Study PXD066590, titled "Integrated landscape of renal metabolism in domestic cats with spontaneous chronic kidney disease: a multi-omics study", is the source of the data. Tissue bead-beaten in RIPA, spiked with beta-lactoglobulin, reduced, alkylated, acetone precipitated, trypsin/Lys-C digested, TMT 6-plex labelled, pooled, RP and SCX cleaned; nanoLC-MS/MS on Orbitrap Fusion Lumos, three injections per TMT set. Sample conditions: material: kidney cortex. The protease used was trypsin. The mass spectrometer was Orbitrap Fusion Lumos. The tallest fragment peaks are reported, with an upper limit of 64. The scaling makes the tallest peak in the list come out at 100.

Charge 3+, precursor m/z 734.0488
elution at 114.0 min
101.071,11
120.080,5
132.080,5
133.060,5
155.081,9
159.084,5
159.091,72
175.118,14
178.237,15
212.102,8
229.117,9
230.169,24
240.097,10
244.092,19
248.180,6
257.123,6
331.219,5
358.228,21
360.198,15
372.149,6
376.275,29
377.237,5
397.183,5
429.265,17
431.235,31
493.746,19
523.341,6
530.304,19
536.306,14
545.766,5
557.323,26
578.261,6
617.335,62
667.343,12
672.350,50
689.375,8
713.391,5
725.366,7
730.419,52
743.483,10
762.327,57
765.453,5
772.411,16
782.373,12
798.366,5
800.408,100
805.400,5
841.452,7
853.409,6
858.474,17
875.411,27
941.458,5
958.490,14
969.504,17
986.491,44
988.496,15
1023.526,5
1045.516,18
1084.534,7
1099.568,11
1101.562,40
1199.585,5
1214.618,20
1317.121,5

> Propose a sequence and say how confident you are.
(+229.16)-QAQDQWLDQQLSVAGQR
P(correct): 99%

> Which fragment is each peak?
800.408 (b5); 159.091 (immonium W); 617.335 (y6); 730.419 (y7); 672.350 (b4); 986.491 (b6); 1101.562 (y10); 431.235 (y4); 557.323 (b3); 230.169 (intact tag); 358.228 (b1); 530.304 (y5); 244.092 (int QD); 858.474 (y8); 429.265 (b2); 969.504 (y9-NH3); 772.411 (a5); 360.198 (y3); 175.118 (y1); 958.490 (a6); 1099.568 (b7); 101.071 (immonium Q); 229.117 (int LD); 1084.534 (y10-NH3); 841.452 (y8-NH3); 257.123 (int QQ); 372.149 (int QDQ); 713.391 (y7-NH3)